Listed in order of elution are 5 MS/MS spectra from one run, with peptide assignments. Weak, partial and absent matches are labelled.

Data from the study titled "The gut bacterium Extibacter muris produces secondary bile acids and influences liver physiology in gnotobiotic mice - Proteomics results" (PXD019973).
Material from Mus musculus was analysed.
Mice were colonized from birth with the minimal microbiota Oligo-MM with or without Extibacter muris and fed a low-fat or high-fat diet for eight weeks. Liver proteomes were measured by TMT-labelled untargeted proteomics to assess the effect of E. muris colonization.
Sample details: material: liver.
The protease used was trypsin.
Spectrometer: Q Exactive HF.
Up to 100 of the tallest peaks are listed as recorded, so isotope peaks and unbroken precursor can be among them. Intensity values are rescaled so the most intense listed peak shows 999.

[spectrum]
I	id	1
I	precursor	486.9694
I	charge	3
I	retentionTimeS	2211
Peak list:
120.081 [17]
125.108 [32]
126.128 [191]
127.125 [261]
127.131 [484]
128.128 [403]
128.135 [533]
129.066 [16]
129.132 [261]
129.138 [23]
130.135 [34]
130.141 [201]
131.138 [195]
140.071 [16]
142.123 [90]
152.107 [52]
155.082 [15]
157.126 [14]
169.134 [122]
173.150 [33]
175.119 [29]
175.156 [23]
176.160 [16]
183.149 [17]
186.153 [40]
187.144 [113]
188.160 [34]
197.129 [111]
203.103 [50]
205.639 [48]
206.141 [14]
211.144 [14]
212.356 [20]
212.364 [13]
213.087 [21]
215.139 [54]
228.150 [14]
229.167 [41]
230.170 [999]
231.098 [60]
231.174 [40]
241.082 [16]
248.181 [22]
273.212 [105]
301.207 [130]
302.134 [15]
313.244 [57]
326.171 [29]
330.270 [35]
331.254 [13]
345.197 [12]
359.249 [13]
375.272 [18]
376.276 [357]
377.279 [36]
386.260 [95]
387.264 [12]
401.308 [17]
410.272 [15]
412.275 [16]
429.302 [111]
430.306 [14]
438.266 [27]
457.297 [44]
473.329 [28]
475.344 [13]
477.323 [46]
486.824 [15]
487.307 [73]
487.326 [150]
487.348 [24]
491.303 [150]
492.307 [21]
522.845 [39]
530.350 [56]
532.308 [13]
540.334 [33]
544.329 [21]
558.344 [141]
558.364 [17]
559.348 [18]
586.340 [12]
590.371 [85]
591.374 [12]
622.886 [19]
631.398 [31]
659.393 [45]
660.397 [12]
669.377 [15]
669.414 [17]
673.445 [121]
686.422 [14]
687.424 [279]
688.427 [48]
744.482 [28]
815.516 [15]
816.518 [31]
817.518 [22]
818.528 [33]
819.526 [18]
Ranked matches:
#1 LTEAK[+229.1629]PVDK[+229.1629] - confident
Elemental formula: C60[13C]8H117N13[15N]2O19; Precursor error: +0.3 ppm; Backbone bonds with an ion: 7 of 8; Protein: Large ribosomal subunit protein bL12m (Mrpl12, Q9DB15); Location: 137-145
What each peak is: 126.128 -> reporter ion; 127.125 -> reporter ion; 127.131 -> reporter ion; 128.128 -> reporter ion; 128.135 -> reporter ion; 129.132 -> reporter ion; 129.138 -> reporter ion; 130.135 -> reporter ion; 130.141 -> reporter ion; 131.138 -> reporter ion; 187.144 -> a2; 197.129 -> b2-H2O; 215.139 -> b2; 230.170 -> tag ion; 231.174 -> tag ion iso1; 302.134 -> internal TEA; 326.171 -> b3-H2O; 359.249 -> y1-NH3; 376.276 -> y1; 377.279 -> y1 iso1; 491.303 -> y2; 492.307 -> y2 iso1; 522.845 -> y5 2+; 540.334 -> internal EAK[+229.1629]-H2O; 558.344 -> internal EAK[+229.1629]; 558.364 -> y6 2+; 559.348 -> internal EAK[+229.1629] iso1; 590.371 -> y3; 591.374 -> y3 iso1; 622.886 -> y7 2+; 659.393 -> internal TEAK[+229.1629]; 660.397 -> internal TEAK[+229.1629] iso1; 669.414 -> y4-H2O; 687.424 -> y4; 688.427 -> y4 iso1

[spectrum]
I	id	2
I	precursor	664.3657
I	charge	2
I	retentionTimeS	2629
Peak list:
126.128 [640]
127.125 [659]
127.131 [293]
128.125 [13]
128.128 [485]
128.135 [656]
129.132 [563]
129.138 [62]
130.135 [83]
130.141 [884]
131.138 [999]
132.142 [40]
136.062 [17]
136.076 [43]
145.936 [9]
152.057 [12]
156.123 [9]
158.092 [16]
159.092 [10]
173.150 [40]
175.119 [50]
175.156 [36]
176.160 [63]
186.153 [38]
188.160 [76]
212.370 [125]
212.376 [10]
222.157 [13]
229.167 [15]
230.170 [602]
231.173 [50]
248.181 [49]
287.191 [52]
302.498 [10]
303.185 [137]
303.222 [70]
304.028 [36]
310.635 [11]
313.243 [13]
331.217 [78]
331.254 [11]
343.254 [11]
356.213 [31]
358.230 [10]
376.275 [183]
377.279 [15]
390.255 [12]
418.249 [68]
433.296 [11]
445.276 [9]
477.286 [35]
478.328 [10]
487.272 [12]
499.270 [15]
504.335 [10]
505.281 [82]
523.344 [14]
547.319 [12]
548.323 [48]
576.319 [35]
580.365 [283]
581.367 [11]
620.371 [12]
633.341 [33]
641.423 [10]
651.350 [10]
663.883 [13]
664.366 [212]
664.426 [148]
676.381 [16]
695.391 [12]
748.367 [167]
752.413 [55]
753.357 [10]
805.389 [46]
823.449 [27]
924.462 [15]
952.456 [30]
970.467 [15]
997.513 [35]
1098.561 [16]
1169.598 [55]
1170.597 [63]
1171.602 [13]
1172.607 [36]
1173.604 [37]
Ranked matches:
#1 [+229.1629]-TSSAGDGFK[+229.1629] - confident
Elemental formula: C52[13C]8H96N12[15N]2O19; Precursor error: -1.3 ppm; Backbone bonds with an ion: 8 of 8; Protein: Sterol carrier protein 2 (Scp2, P32020); Location: 424-432
What each peak is: 126.128 -> reporter ion; 127.125 -> reporter ion; 127.131 -> reporter ion; 128.125 -> reporter ion; 128.128 -> reporter ion; 128.135 -> reporter ion; 129.132 -> reporter ion; 129.138 -> reporter ion; 130.135 -> reporter ion; 130.141 -> reporter ion; 131.138 -> reporter ion; 132.142 -> reporter ion iso1; 230.170 -> tag ion; 231.173 -> tag ion iso1; 303.222 -> a1; 331.217 -> b1; 376.275 -> y1; 377.279 -> y1 iso1; 390.255 -> a2; 418.249 -> b2; 477.286 -> a3; 487.272 -> b3-H2O; 505.281 -> b3; 523.344 -> y2; 548.323 -> a4; 576.319 -> b4; 580.365 -> y3; 581.367 -> y3 iso1; 633.341 -> b5; 664.366 -> precursor 2+; 695.391 -> y4; 748.367 -> b6; 752.413 -> y5; 805.389 -> b7; 823.449 -> y6; 924.462 -> a8; 952.456 -> b8; 997.513 -> y8

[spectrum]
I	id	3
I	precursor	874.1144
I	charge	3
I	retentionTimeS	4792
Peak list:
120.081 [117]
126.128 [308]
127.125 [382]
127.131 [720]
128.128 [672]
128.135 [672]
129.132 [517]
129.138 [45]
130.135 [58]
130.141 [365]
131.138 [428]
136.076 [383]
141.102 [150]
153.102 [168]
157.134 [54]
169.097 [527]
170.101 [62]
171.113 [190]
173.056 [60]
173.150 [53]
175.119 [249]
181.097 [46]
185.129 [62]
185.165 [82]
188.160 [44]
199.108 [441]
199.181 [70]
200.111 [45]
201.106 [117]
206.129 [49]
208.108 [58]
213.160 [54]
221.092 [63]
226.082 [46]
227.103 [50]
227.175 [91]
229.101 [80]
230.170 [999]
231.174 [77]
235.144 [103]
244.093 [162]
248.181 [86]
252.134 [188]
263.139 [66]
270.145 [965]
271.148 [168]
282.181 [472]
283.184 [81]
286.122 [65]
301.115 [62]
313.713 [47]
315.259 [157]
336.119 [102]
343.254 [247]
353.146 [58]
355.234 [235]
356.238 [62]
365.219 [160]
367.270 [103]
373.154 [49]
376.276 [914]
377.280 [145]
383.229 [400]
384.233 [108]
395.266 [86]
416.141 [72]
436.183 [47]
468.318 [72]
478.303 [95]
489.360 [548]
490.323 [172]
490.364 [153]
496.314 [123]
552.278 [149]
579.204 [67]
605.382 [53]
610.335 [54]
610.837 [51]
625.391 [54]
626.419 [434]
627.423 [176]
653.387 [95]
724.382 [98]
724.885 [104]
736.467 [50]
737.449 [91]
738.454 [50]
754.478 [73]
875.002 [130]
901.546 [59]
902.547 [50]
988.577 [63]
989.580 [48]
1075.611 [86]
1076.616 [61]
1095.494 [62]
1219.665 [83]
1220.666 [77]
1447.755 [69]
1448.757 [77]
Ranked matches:
#1 TPALIVYGDQDPMGSSSFQHLK[+229.1629] - confident
Elemental formula: C114[13C]4H183N28[15N]O36S; Precursor error: +0.3 ppm; Backbone bonds with an ion: 13 of 21; Protein: Putative protein-lysine deacylase ABHD14B (Abhd14b, Q8VCR7); Location: 152-173
What each peak is: 120.081 -> imm. F; 126.128 -> reporter ion; 127.125 -> reporter ion; 127.131 -> reporter ion; 128.128 -> reporter ion; 128.135 -> reporter ion; 129.132 -> reporter ion; 129.138 -> reporter ion; 130.135 -> reporter ion; 130.141 -> reporter ion; 131.138 -> reporter ion; 136.076 -> imm. Y; 141.102 -> internal PA-CO; 157.134 -> internal AL-CO; 169.097 -> internal PA; 170.101 -> internal PA iso1; 171.113 -> a2; 173.056 -> internal GD; 181.097 -> b2-H2O; 185.129 -> internal AL; 185.165 -> internal IV-CO; 199.108 -> b2; 199.181 -> internal LI-CO; 200.111 -> b2 iso1; 201.106 -> internal PM-CO; 213.160 -> internal IV; 221.092 -> internal YG; 227.175 -> internal LI; 229.101 -> internal PM; 230.170 -> tag ion; 231.174 -> tag ion iso1; 235.144 -> internal VY-CO; 244.093 -> internal DQ; 252.134 -> b3-H2O; 263.139 -> internal VY; 270.145 -> b3; 271.148 -> b3 iso1; 282.181 -> internal PAL; 283.184 -> internal PAL iso1; 286.122 -> internal PMG; 301.115 -> internal GDQ; 313.713 -> y3 2+; 336.119 -> internal YGD; 355.234 -> a4; 356.238 -> a4 iso1; 365.219 -> b4-H2O; 373.154 -> internal PMGS; 376.276 -> y1; 377.280 -> y1 iso1; 383.229 -> b4; 384.233 -> b4 iso1; 395.266 -> internal PALI; 416.141 -> internal GDQD; 468.318 -> a5; 478.303 -> b5-H2O; 489.360 -> y2; 490.364 -> y2 iso1; 496.314 -> b5; 610.335 -> y9 2+; 610.837 -> y9 2+ iso1; 626.419 -> y3; 627.423 -> y3 iso1; 724.382 -> y11 2+; 724.885 -> y11 2+ iso1; 736.467 -> y4-H2O; 737.449 -> y4-NH3; 738.454 -> y4-NH3 iso1; 754.478 -> y4; 901.546 -> y5; 902.547 -> y5 iso1; 988.577 -> y6; 989.580 -> y6 iso1; 1075.611 -> y7; 1076.616 -> y7 iso1; 1219.665 -> y9; 1220.666 -> y9 iso1; 1447.755 -> y11; 1448.757 -> y11 iso1

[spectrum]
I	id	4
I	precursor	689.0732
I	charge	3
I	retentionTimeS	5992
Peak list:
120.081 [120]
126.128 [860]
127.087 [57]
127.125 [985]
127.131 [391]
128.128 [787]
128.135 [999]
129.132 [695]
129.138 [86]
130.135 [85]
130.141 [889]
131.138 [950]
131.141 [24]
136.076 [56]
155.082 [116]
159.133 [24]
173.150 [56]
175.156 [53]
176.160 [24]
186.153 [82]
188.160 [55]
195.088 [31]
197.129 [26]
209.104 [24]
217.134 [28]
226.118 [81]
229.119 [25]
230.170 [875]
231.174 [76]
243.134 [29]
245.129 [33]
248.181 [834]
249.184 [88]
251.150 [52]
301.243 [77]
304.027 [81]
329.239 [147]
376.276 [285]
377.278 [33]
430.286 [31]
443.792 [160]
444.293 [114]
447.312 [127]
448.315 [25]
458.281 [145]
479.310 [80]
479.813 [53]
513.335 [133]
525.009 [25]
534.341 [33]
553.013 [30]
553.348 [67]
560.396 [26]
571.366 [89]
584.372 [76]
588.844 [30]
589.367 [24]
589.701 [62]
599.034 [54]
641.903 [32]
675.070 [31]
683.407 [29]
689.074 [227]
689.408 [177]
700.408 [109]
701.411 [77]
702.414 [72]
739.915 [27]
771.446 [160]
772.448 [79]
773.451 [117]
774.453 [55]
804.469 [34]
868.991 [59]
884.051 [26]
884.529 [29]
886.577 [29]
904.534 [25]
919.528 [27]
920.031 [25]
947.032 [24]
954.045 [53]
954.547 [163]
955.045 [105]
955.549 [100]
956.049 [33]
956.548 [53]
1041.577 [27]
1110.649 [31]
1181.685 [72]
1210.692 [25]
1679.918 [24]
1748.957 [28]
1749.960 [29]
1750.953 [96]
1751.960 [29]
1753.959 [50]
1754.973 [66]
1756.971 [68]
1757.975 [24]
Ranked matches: unassigned

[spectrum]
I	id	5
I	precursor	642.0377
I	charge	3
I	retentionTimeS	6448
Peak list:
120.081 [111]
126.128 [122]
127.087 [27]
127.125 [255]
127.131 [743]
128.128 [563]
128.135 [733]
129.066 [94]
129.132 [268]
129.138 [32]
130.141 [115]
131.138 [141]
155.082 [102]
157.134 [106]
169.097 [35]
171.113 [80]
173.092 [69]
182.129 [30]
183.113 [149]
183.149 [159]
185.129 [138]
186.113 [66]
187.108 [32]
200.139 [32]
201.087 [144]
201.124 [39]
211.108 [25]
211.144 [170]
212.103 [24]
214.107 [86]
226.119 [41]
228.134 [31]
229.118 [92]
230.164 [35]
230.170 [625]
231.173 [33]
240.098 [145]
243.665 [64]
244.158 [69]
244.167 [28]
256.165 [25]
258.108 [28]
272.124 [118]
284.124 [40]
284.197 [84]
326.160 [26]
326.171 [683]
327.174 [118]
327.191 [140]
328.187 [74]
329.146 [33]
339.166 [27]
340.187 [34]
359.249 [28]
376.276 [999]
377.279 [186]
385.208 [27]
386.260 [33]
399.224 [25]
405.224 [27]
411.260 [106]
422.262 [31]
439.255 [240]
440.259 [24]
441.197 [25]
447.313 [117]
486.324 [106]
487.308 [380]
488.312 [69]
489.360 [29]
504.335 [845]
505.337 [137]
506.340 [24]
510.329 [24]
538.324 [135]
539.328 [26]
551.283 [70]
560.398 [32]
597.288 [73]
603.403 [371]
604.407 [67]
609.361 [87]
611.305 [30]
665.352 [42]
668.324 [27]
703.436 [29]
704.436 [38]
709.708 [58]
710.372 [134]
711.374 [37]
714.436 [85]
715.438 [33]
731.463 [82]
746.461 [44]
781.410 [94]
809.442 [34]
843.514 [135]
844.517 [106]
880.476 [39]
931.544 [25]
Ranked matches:
#1 VGDPLDLVALAEQVQK[+229.1629] - confident
Elemental formula: C83[13C]4H147N20[15N]O27; Precursor error: +1.7 ppm; Backbone bonds with an ion: 10 of 15; Protein: Uncharacterized protein C1orf50 homolog (Q5EBG8); Location: 50-65
What each peak is: 126.128 -> reporter ion; 127.125 -> reporter ion; 127.131 -> reporter ion; 128.128 -> reporter ion; 128.135 -> reporter ion; 129.132 -> reporter ion; 129.138 -> reporter ion; 130.141 -> reporter ion; 131.138 -> reporter ion; 230.170 -> tag ion; 231.173 -> tag ion iso1; 244.158 -> y2-NH3 2+; 256.165 -> internal ALA; 272.124 -> b3; 284.197 -> internal LVA; 326.171 -> internal DPL; 327.174 -> internal DPL iso1; 328.187 -> internal DLV; 329.146 -> internal AEQ; 359.249 -> y1-NH3; 376.276 -> y1; 377.279 -> y1 iso1; 385.208 -> internal ALAE; 399.224 -> internal DLVA; 439.255 -> internal PLDL; 440.259 -> internal PLDL iso1; 441.197 -> internal DPLD; 486.324 -> y2-H2O; 487.308 -> y2-NH3; 488.312 -> y2-NH3 iso1; 504.335 -> y2; 505.337 -> y2 iso1; 506.340 -> y2 iso2; 538.324 -> internal PLDLV; 539.328 -> internal PLDLV iso1; 597.288 -> b6; 603.403 -> y3; 604.407 -> y3 iso1; 609.361 -> internal PLDLVA; 710.372 -> b7; 711.374 -> b7 iso1; 714.436 -> y4-NH3; 715.438 -> y4-NH3 iso1; 731.463 -> y4; 809.442 -> b8; 880.476 -> b9; 931.544 -> y6